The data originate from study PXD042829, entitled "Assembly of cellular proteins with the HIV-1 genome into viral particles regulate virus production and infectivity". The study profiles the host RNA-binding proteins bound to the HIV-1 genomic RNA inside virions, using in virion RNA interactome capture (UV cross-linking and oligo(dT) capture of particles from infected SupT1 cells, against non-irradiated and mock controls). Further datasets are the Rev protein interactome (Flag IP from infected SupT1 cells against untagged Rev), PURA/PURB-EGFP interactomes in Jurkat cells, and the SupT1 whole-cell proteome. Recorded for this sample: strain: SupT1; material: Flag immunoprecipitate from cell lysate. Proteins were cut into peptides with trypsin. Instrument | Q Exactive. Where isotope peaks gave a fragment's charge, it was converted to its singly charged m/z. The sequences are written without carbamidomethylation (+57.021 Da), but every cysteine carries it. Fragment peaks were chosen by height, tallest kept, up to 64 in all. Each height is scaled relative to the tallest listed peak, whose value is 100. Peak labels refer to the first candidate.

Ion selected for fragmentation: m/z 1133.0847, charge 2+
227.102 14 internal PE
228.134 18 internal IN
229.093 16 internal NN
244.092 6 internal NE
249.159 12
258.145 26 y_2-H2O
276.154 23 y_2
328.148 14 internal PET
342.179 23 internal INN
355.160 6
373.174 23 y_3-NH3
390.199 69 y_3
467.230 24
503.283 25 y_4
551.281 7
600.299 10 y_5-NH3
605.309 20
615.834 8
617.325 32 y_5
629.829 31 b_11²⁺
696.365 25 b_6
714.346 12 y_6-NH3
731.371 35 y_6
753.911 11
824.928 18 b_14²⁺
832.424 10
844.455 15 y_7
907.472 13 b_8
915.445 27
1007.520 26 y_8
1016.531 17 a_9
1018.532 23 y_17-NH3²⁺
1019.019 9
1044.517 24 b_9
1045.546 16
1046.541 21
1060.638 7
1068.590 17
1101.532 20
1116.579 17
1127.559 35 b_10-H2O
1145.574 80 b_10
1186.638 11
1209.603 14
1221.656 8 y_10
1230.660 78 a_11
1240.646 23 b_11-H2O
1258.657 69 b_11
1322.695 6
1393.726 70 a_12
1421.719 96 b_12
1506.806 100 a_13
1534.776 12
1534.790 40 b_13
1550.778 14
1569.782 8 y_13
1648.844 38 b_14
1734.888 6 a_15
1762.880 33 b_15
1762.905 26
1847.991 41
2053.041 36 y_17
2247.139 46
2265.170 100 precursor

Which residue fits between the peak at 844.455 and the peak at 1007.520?
Subtraction gives 163.065, which matches the residue mass of tyrosine (Y) (163.063).

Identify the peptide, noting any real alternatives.
  [Acetyl]-AVPETRPNHTIYINNLNEK | firm

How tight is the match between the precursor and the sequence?
0.0 ppm, based on a calculated m/z of 1133.0847.

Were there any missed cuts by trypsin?
None present.

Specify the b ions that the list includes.
b6, b8, b9, b10, b11, b12, b13, b14 and b15.